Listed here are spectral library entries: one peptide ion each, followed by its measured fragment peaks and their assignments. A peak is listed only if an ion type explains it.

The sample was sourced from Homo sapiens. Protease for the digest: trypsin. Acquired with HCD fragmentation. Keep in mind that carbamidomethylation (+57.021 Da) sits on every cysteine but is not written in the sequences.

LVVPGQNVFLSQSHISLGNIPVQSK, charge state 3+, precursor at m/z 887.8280
101.071 ... 67 Q immonium
110.071 ... 134 H immonium
120.081 ... 115 F immonium
129.102 ... 110 y1-H2O
185.164 ... 472 a2
213.159 ... 1000 b2
216.098 ... 89 int. SQ
234.144 ... 91 y2
283.140 ... 133 int. PGQ
312.228 ... 87 b3
325.187 ... 90 int. NIP
344.192 ... 57 y3-H2O
362.203 ... 101 y3
397.180 ... 82 int. PGQN
496.250 ... 155 int. PGQNV
558.324 ... 629 y5
643.320 ... 61 int. PGQNVF
784.088 ... 286 y22^3
797.930 ... 64 y15^2
817.112 ... 77 y23^3
842.472 ... 169 y8
854.470 ... 65 y16^2
928.007 ... 139 y17^2
955.559 ... 57 y9
1042.594 ... 220 y10
1127.099 ... 76 y21^2
1155.665 ... 61 y11
1175.628 ... 345 y22^2
ID confidence: very strong, 99%

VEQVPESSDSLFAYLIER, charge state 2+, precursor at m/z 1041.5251
101.071 ... 404 Q immonium
120.081 ... 95 F immonium
136.075 ... 100 Y immonium
175.118 ... 86 y1
200.138 ... 162 int. QV-CO
201.122 ... 84 a2
227.102 ... 103 int. PE
228.134 ... 108 int. QV
229.117 ... 212 b2
258.107 ... 95 int. EQ
339.164 ... 72 b3-H2O
357.175 ... 1000 b3
428.250 ... 71 a4
456.243 ... 131 b4
516.191 ... 50 int. PESSD
530.330 ... 73 y4
764.426 ... 75 y6
813.902 ... 142 y14^2
911.496 ... 100 y7
1111.605 ... 84 y9
1400.706 ... 120 y12
1529.726 ... 55 y13
1626.796 ... 709 y14
ID confidence: very strong, 99%

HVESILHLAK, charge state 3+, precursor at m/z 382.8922
102.055 ... 114 E immonium
110.071 ... 1000 H immonium
129.102 ... 517 y1-H2O
130.086 ... 209 y1-NH3
147.112 ... 253 y1
201.123 ... 78 y2-NH3
209.139 ... 197 a2
218.150 ... 108 y2
223.155 ... 120 int. LH-CO
229.117 ... 50 int. VE
234.650 ... 112 y4^2
237.134 ... 221 b2
251.149 ... 273 int. LH
291.191 ... 45 y5^2
331.233 ... 120 y3
348.165 ... 71 b3-H2O
364.232 ... 72 int. ILH
366.175 ... 51 b3
408.721 ... 192 b7^2
435.198 ... 133 b4-H2O
453.209 ... 182 b4
468.293 ... 164 y4
538.297 ... 41 a5
548.281 ... 125 b5-H2O
566.293 ... 79 b5
581.378 ... 86 y5
679.375 ... 130 b6
ID confidence: very strong, 99%